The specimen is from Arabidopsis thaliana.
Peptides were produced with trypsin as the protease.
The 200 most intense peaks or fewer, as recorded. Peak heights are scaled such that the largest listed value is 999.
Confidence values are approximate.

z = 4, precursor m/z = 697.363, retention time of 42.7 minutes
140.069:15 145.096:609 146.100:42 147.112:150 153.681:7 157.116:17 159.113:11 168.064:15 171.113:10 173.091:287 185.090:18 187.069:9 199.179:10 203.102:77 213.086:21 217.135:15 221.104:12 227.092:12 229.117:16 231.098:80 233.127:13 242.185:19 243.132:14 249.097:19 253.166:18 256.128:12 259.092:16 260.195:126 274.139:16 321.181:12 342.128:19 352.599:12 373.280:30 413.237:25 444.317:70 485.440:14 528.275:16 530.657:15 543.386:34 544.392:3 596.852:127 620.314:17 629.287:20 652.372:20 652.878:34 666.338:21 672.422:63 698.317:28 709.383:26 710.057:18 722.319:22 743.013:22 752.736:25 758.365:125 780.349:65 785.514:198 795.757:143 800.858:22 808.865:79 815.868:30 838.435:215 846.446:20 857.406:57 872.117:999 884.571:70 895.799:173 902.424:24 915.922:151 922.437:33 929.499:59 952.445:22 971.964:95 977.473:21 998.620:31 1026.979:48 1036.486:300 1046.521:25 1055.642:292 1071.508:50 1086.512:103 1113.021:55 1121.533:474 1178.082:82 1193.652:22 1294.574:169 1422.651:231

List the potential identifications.
TATEEEIRPYFEQHGNVLEVALIK, very strong, 99%

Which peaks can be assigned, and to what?
| m/z | ion |
|---|---|
| 145.096 | a2 |
| 146.100 | a2+i |
| 147.112 | y1 |
| 171.113 | int(VA) |
| 173.091 | b2 |
| 203.102 | int(TE-CO) |
| 213.086 | int(TE-H2O) |
| 229.117 | int(EV) |
| 231.098 | int(TE) |
| 242.185 | y2-H2O |
| 243.132 | int(EI) |
| 256.128 | b3-H2O |
| 259.092 | int(EE) |
| 260.195 | y2 |
| 274.139 | b3 |
| 373.280 | y3 |
| 413.237 | int(LEVA) |
| 444.317 | y4 |
| 528.275 | int(EEIR) |
| 543.386 | y5 |
| 544.392 | y5+i |
| 596.852 | y11^2 |
| 652.372 | y12-NH3^2 |
| 672.422 | y6 |
| 709.383 | y18^3 |
| 785.514 | y7 |
| 838.435 | y21^3 |
| 872.117 | y22^3 |
| 884.571 | y8 |
| 895.799 | y23^3 |
| 998.620 | y9 |
| 1055.642 | y10 |

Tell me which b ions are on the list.
b2 and b3.

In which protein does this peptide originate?
Flowering time control protein FCA (FCA, O04425), residues 130 to 153; it is shared, with other genes numbering 3.

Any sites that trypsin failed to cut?
No missed sites.

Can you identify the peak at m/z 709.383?
The annotation at m/z 709.383 is y18^3, which stands for the last 18 residues (IRPYFEQHGNVLEVALIK), charge 3+.